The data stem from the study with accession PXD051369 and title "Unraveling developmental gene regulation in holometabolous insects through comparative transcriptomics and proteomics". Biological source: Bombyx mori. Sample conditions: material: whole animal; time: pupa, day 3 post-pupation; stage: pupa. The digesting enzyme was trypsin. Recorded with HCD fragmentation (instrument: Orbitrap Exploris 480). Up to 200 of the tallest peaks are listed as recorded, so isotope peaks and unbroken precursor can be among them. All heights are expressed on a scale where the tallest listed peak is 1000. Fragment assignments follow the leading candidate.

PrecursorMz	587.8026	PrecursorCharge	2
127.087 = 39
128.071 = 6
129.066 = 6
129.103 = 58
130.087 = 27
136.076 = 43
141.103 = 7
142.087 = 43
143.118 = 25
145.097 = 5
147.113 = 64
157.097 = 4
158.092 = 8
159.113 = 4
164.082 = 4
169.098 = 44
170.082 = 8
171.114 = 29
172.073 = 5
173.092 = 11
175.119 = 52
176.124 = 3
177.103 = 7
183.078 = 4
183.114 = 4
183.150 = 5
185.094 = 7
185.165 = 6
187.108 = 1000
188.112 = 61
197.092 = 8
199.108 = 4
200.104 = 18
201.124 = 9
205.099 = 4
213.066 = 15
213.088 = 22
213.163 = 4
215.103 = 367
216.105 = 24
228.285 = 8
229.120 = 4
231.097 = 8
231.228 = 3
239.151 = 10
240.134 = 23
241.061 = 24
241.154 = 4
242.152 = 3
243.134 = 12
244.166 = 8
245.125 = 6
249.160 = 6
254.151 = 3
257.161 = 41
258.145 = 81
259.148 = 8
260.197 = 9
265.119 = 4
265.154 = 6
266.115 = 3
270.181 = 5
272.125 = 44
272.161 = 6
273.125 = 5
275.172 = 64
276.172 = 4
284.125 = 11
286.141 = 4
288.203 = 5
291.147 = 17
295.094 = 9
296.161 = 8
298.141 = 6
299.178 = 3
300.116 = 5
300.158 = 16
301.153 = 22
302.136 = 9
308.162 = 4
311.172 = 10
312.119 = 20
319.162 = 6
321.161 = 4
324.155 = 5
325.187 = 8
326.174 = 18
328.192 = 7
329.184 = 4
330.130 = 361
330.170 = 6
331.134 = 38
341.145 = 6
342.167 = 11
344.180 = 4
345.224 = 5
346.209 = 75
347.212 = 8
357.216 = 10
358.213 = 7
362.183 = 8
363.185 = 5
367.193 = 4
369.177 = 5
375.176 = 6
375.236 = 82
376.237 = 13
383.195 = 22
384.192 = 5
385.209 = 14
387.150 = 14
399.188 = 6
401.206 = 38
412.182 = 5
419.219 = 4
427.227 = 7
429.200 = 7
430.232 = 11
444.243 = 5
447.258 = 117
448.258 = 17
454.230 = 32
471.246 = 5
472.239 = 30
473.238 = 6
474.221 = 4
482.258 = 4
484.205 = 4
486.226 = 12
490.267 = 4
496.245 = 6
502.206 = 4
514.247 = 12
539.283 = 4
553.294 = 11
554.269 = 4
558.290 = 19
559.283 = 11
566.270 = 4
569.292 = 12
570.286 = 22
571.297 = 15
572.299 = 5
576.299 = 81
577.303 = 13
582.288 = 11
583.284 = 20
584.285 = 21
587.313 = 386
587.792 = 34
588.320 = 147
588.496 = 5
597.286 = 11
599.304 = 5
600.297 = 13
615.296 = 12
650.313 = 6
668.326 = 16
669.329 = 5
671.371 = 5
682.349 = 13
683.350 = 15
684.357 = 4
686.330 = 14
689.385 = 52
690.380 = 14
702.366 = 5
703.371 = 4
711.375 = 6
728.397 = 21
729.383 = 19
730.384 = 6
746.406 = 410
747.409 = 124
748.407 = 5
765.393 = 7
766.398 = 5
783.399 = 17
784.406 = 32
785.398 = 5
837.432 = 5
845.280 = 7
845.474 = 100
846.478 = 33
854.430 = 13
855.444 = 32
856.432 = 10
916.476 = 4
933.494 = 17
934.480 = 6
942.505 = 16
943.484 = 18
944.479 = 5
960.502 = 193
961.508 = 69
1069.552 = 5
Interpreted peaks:
y1-H2O+: 129.103
y1-NH3+: 130.087
int(GL-CO): 143.118
int(TA-CO): 145.097
y1+: 147.113
int(VG): 157.097
int(GL): 171.114
int(TA): 173.092
a2+: 187.108
a2+ M+1: 188.112
b2-H2O+: 197.092
int(AQ): 200.104
int(ET-H2O): 213.088
b2+: 215.103
b2+ M+1: 216.105
int(ET): 231.097
int(LE): 243.134
y2-H2O+: 257.161
y2-NH3+: 258.145
y2-NH3+ M+1: 259.148
int(VGL): 270.181
int(DVG): 272.125
int(DVG) M+1: 273.125
y2+: 275.172
y2+ M+1: 276.172
int(GLE): 300.158
int(TAQ): 301.153
a3+: 302.136
b3-H2O+: 312.119
int(LET-H2O): 326.174
y3-NH3+: 329.184
b3+: 330.130
b3+ M+1: 331.134
int(LET): 344.180
y3+: 346.209
y3+ M+1: 347.212
int(DVGL): 385.209
a4+: 401.206
b4+: 429.200
y4-NH3+: 430.232
y4+: 447.258
y4+ M+1: 448.258
y9-NH3++: 472.239
b5+: 486.226
y5-H2O+: 558.290
y5+: 576.299
y5+ M+1: 577.303
b6+: 599.304
y6-H2O+: 671.371
y6+: 689.385
y7-H2O+: 728.397
y7-NH3+: 729.383
y7-NH3+ M+1: 730.384
y7+: 746.406
y7+ M+1: 747.409
y7+ M+2: 748.407
y8+: 845.474
y8+ M+1: 846.478
y9-NH3+: 943.484
y9-NH3+ M+1: 944.479
y9+: 960.502
y9+ M+1: 961.508
Suggested sequence: DVDVGLETAQK
Certainty: 0.99
Chemical formula: C49H83N13O20
Intensity explained: 67%
Bonds covered: 9 of 10
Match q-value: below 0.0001
Organism: Bombyx mori
Measured neutral mass: 1173.591 Da
Order not shown by the fragments: D1-V2
Probable co-eluting peptide: GGGFATVSSAYR, 2+, precursor 586.79. Ions: b3+ 172.073, y1+ 175.119, y5+ 583.284, y6+ 682.349, y7+ 783.399